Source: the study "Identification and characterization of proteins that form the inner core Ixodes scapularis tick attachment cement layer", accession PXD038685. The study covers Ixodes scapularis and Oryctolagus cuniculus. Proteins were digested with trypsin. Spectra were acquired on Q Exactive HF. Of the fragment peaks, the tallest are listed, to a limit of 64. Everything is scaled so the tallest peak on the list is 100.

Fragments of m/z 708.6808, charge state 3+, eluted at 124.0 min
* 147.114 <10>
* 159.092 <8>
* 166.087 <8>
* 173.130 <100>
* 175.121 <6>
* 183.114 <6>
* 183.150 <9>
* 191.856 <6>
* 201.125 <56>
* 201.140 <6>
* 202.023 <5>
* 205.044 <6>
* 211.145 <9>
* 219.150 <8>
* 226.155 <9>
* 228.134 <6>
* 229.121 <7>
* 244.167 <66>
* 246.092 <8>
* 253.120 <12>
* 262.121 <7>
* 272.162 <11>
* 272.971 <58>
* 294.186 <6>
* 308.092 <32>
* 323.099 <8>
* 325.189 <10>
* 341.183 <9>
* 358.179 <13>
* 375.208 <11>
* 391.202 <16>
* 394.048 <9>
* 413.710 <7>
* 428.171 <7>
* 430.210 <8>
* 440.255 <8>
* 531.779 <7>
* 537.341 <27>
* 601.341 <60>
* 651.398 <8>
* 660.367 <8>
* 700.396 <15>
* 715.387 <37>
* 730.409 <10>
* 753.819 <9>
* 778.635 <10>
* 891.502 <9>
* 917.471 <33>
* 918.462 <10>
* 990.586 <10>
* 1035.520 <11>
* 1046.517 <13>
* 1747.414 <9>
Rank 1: SIASVFNMDLEAMNPIM[Oxidation]PK (prob. 0.99)
Modifications: oxidation on M17
Formula: C92H150N22O29S3
Calculated monoisotopic mass: 2123.0101 Da
Error: +4.9 ppm
Share of listed intensity explained: 61%
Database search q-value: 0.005
Taxon: Ixodes scapularis
Residues whose order the peaks leave open: S1-I2, S4-L10, A12-M13, P15-I16
Labelled peaks:
mz,ion
173.130,a2
244.167,y2
601.341,y5
201.125,b2
715.387,y6
917.471,y8
537.341,y5-CH4SO
391.202,y3
358.179,int(PIM[Oxidation])
1046.517,y9
272.162,b3
325.189,int(NPI)
147.114,y1
341.183,b4-H2O
226.155,y2-H2O
211.145,int(PI)
183.150,int(PI-CO)
440.255,b5-H2O
246.092,int(NM)
229.121,int(DL)
262.121,int(FN)
183.114,b2-H2O